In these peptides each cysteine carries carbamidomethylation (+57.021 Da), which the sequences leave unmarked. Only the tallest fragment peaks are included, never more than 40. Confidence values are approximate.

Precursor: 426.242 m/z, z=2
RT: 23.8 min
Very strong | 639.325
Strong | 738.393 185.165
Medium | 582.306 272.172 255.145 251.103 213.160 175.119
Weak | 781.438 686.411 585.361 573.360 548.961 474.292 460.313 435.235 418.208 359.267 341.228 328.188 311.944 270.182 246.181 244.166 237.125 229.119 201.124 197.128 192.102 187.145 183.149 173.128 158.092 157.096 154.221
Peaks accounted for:
  639.33 y5
  185.17 a2
  738.39 y6
  255.15 y2-NH3
  213.16 b2
  582.31 y4
  175.12 y1
  272.17 y2
  418.21 y3-NH3
  435.24 y3
  158.09 y1-NH3
  270.18 b3
  157.10 internal VG
Putative peptide: IVGFYPR - high
Molecular formula: C42H62N10O9; Intensity explained: 78%; Bonds covered: 6 of 6; Measured neutral mass: 850.469 Da; Order not shown by the fragments: none

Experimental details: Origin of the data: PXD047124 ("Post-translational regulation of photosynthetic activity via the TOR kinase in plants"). Organism: Nicotiana benthamiana. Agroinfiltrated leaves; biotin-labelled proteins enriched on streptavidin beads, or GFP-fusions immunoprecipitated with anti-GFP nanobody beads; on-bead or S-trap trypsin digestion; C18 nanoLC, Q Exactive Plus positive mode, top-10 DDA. Enzyme: trypsin. Dissociation method: HCD.